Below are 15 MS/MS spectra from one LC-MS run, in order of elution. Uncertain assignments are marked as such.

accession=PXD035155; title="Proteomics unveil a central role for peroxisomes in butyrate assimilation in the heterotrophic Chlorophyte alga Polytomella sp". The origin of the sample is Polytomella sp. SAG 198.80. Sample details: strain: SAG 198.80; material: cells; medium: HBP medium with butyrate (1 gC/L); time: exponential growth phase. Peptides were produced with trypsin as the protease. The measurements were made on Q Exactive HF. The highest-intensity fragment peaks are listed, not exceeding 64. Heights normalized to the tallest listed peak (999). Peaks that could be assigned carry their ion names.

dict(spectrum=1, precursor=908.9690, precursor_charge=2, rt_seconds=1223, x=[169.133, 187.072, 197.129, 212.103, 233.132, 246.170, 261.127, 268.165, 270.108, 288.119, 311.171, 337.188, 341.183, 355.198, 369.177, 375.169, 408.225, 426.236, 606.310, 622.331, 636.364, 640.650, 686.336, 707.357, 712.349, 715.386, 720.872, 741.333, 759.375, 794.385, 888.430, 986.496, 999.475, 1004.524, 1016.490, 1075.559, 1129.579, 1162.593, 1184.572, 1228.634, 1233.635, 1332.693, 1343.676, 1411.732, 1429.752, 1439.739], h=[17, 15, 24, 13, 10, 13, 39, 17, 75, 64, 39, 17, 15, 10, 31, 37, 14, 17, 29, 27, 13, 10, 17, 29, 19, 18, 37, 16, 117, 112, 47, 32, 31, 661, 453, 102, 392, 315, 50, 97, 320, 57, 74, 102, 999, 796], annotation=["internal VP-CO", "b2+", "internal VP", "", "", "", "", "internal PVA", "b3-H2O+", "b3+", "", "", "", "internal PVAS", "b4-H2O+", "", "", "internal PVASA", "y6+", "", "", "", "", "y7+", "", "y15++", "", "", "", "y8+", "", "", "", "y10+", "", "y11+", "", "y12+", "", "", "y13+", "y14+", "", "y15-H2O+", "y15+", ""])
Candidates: {"GETVPVASAPISTGTSDVK with an M+1 precursor": 0.99}
Modifications: none
Order taken from the database: G1-E2, P10-I11, G14-K19

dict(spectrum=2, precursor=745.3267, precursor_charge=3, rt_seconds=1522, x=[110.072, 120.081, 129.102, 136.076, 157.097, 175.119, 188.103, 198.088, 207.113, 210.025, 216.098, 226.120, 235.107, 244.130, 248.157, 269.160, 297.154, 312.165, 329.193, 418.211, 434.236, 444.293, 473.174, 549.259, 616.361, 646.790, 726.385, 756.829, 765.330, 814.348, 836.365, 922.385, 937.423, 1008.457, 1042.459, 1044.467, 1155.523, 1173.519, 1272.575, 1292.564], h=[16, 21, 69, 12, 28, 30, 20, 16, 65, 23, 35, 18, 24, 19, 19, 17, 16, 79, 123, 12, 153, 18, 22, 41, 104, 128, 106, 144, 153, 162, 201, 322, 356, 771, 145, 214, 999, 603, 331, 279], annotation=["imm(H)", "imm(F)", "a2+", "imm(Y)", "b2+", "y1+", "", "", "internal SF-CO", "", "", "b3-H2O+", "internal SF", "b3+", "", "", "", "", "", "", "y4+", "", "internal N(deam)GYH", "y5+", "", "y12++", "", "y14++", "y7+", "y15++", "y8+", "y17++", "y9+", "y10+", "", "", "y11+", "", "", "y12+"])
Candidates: {"GVSFSEN(deam)GYHFATASEDGTTR": 0.90}
Modifications: deamidation on N7
Order taken from the database: G1-V2, S5-E6, G8-Y9, S15-E16, G18-T20

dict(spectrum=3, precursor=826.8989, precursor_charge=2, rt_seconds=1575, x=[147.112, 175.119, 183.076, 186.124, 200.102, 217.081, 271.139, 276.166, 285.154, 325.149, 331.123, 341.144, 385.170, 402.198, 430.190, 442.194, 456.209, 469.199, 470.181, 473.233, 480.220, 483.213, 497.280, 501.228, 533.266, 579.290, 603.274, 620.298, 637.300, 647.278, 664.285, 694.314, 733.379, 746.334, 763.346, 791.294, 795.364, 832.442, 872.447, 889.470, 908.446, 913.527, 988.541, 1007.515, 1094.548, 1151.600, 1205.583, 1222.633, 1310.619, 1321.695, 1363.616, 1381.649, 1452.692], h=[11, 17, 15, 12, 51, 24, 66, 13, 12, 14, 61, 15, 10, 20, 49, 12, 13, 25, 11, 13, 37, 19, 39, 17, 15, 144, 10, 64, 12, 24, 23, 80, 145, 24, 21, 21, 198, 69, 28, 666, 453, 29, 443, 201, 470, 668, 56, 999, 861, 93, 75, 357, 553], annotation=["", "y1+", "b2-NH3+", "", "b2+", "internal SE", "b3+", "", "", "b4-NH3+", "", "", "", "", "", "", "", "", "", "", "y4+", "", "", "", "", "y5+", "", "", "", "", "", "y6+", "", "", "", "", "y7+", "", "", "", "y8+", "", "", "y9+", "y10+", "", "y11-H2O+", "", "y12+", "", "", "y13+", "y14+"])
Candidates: {"AQAASESVLTDVSMSR with an M+1 precursor": 0.99}
Modifications: none
Order taken from the database: A1-Q2, S5-E6, S13-S15

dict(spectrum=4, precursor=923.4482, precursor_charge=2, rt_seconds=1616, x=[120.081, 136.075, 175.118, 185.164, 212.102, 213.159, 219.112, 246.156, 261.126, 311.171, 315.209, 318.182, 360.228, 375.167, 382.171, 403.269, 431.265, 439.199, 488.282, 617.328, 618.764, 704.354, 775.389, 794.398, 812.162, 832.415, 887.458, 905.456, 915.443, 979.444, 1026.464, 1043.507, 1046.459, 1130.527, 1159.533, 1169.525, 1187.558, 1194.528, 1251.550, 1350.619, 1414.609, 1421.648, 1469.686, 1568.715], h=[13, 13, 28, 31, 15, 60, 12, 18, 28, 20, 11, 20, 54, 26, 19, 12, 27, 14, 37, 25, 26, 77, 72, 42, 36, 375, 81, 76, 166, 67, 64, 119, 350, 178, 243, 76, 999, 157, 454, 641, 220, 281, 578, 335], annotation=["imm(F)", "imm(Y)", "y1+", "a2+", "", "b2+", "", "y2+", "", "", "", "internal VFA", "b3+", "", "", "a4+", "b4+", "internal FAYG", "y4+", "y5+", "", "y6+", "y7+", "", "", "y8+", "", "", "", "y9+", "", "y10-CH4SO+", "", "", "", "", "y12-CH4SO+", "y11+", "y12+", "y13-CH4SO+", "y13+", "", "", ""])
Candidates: {"IVFAYGSQM(ox)GASEEIAR with an M+1 precursor": 0.99}
Modifications: oxidation on M9
Order taken from the database: I1-V2, S7-Q8, E14-I15

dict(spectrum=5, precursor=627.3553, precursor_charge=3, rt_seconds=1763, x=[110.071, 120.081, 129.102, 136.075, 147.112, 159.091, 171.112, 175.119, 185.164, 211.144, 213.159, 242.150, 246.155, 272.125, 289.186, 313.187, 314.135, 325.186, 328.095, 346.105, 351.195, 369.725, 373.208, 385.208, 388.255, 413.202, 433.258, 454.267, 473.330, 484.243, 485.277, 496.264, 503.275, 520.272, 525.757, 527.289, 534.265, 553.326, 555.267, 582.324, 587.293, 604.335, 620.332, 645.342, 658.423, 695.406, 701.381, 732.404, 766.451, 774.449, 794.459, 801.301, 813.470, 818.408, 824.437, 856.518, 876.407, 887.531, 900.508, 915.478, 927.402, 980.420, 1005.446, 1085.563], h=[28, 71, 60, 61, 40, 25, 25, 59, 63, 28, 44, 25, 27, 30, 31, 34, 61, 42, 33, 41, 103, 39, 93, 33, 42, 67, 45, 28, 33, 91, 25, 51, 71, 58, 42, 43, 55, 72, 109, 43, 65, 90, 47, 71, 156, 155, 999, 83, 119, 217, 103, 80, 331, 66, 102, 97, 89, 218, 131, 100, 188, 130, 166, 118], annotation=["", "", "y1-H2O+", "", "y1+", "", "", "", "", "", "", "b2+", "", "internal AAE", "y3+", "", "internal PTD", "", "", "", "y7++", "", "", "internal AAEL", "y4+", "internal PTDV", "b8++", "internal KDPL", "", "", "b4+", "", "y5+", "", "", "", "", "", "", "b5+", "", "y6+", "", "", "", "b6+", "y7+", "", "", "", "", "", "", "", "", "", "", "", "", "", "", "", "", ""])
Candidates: {"LQKDPLVAAELPTDVAAK with an M+1 precursor": 0.99}
Modifications: none
Order taken from the database: L1-Q2, K3-D4, V7-A8, A9-L11

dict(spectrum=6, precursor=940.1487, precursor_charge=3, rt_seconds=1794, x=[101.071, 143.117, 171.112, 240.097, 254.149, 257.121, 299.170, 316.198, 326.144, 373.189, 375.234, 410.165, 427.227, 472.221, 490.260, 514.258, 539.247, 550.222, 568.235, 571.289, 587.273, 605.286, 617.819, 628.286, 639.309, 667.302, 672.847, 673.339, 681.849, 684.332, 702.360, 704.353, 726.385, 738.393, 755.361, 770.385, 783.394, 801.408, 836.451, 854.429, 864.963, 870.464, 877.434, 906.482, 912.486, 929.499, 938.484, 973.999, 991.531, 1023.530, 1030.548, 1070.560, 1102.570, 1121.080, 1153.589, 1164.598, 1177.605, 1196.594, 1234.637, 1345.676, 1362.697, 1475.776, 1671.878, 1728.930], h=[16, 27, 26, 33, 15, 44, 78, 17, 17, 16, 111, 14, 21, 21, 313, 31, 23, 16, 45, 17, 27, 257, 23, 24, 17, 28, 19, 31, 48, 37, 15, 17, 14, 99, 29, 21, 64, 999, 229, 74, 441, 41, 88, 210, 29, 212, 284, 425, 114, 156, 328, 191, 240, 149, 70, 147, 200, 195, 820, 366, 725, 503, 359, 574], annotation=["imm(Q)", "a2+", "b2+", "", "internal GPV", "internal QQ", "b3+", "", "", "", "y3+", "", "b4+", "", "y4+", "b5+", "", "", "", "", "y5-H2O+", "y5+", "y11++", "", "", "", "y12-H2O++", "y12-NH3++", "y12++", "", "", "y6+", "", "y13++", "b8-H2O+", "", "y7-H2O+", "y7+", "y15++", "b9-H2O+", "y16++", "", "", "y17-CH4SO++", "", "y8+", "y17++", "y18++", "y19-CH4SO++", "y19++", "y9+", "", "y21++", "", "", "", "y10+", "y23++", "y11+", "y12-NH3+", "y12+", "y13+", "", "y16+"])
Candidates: {"AVQQSTGTVAM(ox)GPVIQGFTKPVN(deam)DLSR": 0.99}
Modifications: oxidation on M11 and deamidation on N23
Order taken from the database: A1-V2, G7-T8, P13-V14, L25-R27

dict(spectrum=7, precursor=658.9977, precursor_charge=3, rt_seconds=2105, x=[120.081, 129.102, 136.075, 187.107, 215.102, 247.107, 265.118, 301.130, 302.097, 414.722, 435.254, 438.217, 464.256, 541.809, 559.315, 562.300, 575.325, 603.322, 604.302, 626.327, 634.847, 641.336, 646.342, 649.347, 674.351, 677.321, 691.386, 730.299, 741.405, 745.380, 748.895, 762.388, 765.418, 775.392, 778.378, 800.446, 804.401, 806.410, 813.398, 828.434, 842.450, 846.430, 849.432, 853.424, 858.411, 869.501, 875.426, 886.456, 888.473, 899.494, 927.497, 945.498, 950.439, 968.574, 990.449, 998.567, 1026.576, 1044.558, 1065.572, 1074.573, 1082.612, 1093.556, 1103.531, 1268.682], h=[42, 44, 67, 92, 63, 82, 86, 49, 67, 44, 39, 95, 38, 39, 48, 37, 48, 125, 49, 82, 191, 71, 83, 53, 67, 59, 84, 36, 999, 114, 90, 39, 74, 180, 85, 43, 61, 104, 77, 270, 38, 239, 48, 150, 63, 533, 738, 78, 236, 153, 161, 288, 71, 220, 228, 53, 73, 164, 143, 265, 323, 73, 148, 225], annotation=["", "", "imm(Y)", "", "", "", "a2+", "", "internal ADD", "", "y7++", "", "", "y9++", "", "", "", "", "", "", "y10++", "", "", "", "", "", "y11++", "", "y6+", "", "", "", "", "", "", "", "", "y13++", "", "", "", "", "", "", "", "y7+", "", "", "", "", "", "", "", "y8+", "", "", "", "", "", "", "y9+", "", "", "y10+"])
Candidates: {"EYADDIWNVKPC(cam)R(me)PVV": 0.85}
Modifications: carbamidomethylation on C12 and methylation on R13
Order taken from the database: E1-A3, P11-V16

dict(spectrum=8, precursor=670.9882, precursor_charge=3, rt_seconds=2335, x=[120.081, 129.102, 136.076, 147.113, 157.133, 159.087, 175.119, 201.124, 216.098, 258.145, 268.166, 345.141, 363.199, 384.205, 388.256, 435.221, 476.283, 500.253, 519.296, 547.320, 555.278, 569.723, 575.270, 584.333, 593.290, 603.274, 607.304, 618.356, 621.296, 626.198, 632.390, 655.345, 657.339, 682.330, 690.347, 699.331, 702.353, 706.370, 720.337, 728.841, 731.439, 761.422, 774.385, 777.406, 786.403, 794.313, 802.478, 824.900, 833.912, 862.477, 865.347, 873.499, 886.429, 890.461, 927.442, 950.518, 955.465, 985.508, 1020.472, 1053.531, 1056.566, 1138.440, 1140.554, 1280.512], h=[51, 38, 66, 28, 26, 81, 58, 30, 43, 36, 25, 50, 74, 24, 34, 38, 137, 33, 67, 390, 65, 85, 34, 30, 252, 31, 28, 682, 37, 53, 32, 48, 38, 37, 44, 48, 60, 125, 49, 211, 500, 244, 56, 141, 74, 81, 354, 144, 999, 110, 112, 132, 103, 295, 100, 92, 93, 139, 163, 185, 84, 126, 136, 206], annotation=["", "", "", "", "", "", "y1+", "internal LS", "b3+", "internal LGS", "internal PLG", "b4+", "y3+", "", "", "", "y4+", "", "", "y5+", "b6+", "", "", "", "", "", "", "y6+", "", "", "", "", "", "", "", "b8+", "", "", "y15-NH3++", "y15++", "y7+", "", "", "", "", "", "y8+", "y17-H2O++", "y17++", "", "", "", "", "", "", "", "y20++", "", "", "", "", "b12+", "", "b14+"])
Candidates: {"TGGEPLGSMGNDAALAALSTR with a sodium ion in place of a proton (+21.982 Da) (unlocalised)": 0.90}

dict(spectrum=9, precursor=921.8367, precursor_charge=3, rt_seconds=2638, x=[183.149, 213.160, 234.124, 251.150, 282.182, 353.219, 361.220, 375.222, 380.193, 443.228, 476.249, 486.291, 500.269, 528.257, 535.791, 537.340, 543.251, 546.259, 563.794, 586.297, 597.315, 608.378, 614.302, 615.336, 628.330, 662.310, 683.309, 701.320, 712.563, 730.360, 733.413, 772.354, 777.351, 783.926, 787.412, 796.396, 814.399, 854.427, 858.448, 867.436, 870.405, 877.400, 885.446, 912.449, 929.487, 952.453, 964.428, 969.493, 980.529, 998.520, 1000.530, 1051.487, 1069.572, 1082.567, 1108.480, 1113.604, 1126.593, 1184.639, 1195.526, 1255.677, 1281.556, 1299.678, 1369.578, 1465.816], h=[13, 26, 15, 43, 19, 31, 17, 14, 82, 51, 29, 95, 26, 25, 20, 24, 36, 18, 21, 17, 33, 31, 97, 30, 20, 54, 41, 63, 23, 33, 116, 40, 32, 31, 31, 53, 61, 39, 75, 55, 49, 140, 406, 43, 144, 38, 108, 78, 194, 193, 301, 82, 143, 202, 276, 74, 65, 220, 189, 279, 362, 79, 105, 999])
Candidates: unknown

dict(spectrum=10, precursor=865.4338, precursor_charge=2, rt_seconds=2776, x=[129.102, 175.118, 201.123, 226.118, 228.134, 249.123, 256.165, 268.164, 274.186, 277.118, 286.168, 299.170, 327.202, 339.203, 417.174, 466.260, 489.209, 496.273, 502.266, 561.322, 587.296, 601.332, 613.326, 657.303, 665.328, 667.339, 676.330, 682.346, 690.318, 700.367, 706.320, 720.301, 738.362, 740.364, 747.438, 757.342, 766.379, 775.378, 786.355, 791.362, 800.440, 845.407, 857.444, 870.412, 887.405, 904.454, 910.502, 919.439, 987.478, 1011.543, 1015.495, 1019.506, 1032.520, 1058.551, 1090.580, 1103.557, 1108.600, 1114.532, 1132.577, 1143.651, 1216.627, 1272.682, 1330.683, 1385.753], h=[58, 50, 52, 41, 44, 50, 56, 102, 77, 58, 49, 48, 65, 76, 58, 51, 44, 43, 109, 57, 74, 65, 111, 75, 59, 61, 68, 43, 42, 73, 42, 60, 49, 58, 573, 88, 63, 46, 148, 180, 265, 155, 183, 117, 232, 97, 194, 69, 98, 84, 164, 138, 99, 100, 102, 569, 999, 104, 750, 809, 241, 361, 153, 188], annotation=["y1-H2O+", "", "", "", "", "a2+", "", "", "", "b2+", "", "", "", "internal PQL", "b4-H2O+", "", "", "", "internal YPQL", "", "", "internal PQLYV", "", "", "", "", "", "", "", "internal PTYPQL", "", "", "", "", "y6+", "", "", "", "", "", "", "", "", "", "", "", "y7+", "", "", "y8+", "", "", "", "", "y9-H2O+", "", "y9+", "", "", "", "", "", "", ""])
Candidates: {"EFASWPTYPQLYVK with an M+1 precursor": 0.90}
Modifications: none
Order taken from the database: E1-F2, A3-W5, P9-K14

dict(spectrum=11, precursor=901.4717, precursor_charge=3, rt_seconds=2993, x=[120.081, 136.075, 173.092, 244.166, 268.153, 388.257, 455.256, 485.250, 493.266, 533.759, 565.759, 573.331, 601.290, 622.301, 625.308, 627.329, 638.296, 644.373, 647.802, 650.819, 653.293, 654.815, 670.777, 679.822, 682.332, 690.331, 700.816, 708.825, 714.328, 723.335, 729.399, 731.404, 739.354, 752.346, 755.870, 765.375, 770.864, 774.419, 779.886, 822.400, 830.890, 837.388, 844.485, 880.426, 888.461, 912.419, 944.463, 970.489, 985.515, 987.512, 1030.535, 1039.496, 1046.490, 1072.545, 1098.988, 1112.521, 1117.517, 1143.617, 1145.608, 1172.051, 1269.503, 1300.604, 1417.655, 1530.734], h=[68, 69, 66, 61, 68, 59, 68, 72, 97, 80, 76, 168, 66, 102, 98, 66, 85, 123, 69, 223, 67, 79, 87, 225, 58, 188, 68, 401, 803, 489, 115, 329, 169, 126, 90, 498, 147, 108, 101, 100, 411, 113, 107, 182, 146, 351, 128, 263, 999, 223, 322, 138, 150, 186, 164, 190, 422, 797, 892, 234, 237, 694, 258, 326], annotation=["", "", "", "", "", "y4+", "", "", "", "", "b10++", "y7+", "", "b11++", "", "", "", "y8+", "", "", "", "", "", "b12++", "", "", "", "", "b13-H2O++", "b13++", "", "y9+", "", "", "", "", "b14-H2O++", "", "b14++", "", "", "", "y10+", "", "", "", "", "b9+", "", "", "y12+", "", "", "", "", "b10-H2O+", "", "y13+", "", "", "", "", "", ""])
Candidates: {"M(ox)PGLAHPHLC(cam)LDSILEGISAGGAAGLK with an M+1 precursor": 0.75, "MP(ox)GLAHPHLC(cam)LDSILEGISAGGAAGLK with an M+1 precursor": 0.10}

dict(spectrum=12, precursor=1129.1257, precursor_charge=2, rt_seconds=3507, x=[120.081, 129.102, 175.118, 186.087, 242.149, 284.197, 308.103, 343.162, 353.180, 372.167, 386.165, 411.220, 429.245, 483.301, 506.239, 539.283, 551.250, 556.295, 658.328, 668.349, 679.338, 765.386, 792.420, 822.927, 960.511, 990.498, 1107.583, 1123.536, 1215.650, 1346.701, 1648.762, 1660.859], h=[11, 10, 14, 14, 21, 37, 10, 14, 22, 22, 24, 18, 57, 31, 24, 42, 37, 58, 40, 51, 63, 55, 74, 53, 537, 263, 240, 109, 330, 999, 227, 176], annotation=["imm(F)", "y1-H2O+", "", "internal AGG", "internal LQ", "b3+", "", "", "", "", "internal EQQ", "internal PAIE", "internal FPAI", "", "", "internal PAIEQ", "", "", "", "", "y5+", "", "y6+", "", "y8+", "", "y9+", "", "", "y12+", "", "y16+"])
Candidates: {"LGLLQAGGSLPAAFPAIEQQFK with an M+1 precursor": 0.90}
Modifications: none
Order taken from the database: L1-L3, L4-A6, G7-L10, P11-A13, P15-A16, E18-K22

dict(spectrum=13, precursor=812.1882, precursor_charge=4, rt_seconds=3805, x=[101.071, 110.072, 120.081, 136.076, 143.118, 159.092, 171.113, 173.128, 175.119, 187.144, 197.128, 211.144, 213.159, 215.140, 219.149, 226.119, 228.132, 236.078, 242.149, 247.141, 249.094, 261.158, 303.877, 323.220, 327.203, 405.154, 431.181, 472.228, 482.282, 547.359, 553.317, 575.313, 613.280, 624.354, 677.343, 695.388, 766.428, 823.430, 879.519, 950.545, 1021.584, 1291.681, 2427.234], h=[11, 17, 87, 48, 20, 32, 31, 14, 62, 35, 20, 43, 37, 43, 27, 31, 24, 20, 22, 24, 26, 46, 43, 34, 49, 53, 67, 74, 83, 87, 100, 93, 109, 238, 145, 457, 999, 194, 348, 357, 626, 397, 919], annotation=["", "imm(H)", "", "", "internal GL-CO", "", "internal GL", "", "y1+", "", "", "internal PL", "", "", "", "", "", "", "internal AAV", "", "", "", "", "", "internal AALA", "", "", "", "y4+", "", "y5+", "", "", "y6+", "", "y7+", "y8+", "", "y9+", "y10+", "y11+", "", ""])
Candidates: {"SSTM(ox)VTPLLHGLPMASLSAAELAALAAAAAVHR with an M+1 precursor": 0.55, "SSTMVTPLLHGLPM(ox)ASLSAAELAALAAAAAVHR with an M+1 precursor": 0.30}

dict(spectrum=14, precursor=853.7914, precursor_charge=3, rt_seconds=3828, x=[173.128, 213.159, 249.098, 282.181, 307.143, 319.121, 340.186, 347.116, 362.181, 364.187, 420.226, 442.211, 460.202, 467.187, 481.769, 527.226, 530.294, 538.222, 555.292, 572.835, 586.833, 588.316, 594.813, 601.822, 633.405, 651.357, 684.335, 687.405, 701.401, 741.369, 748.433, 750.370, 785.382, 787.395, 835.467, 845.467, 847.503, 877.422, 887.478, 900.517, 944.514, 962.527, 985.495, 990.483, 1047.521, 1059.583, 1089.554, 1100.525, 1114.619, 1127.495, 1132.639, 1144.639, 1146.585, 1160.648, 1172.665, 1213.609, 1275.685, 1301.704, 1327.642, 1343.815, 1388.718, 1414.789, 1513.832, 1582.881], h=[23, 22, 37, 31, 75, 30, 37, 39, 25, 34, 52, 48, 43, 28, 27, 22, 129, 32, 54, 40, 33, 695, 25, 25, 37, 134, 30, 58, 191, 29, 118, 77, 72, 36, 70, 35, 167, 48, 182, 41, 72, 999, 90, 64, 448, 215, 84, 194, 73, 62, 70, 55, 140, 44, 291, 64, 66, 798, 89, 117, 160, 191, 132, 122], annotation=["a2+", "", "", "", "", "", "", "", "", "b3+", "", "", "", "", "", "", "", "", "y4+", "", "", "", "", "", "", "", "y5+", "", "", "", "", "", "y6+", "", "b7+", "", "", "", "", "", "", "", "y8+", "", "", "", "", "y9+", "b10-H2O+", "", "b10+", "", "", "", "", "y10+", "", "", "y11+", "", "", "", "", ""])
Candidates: {"SLYVKPFPLSVNIDSLTEFFNK with an M+1 precursor": 0.90}
Modifications: none
Order taken from the database: S1-Y3, V4-F7, P8-S10, S15-L16, F19-K22

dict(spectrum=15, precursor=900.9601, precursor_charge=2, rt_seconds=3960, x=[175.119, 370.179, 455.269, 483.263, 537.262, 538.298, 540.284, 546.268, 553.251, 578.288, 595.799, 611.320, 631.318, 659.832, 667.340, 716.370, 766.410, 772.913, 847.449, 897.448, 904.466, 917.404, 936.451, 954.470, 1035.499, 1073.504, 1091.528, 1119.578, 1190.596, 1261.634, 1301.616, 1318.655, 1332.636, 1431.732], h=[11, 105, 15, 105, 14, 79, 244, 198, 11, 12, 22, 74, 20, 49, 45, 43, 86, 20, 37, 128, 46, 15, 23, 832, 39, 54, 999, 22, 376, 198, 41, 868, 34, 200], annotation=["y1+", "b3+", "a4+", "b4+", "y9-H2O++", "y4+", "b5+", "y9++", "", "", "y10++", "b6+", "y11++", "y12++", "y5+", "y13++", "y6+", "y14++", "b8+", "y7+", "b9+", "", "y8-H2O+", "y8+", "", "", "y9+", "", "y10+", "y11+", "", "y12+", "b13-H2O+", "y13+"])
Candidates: {"C(pyrocam)ILLGAVHGMVESLYR": 0.75}